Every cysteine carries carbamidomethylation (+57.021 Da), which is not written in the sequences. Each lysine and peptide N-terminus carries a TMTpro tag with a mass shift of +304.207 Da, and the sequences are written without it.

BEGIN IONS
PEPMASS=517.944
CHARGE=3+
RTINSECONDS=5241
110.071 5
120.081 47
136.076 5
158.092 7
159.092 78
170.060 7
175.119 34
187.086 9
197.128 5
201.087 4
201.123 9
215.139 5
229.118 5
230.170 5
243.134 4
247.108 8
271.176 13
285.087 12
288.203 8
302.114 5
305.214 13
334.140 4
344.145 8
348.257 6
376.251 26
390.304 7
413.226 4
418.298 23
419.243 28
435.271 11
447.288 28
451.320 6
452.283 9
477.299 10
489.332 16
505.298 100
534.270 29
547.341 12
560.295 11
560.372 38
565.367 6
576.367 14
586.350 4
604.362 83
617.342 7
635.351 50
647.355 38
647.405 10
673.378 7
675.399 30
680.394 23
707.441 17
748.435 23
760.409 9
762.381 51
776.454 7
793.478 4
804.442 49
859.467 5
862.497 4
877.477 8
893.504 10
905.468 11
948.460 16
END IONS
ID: AEVWDLDMLR
Probability: 0.99
Runners-up: none
Modifications: only the fixed ones; Formula: C63[13C]7H111N15[15N]2O20S; Calculated monoisotopic mass: 1550.8088 Da; Intensity explained: 52%; Bonds covered: 9 of 9; Species: Rattus norvegicus; Measured neutral mass: 1550.810 Da; Stretches of unproven order: none
Assigned peaks:
* 175.12 = y1
* 288.20 = y2
* 419.24 = y3
* 534.27 = y4
* 647.36 = y5
* 762.38 = y6
* 948.46 = y7
* 376.25 = b1
* 505.30 = b2
* 604.36 = b3
* 905.47 = b5
* 158.09 = y1-NH3
* 271.18 = y2-NH3
* 586.35 = b3-H2O
* 348.26 = a1
* 477.30 = a2
* 576.37 = a3
* 877.48 = a5
* 201.12 = internal EV-CO
* 229.12 = internal EV
* 302.11 = internal WD
* 344.15 = internal DLD
* 159.09 = imm W
* 305.21 = cleaved tag
Another precursor seems to contribute: FLDLSLFTHR (3+, m/z 518.30): y3 413.23, y4 560.30, b2 565.37, y5 673.38, b3 680.39, y6 760.41, b4 793.48

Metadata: This sample is of Rattus norvegicus origin. Recorded for this sample: material: hippocampus; time: young adult (8 weeks old at start); tmt mix: ethanol gavage and water gavage rats; fraction: 23. Peptides were generated by digestion with trypsin. Run on Q Exactive HF.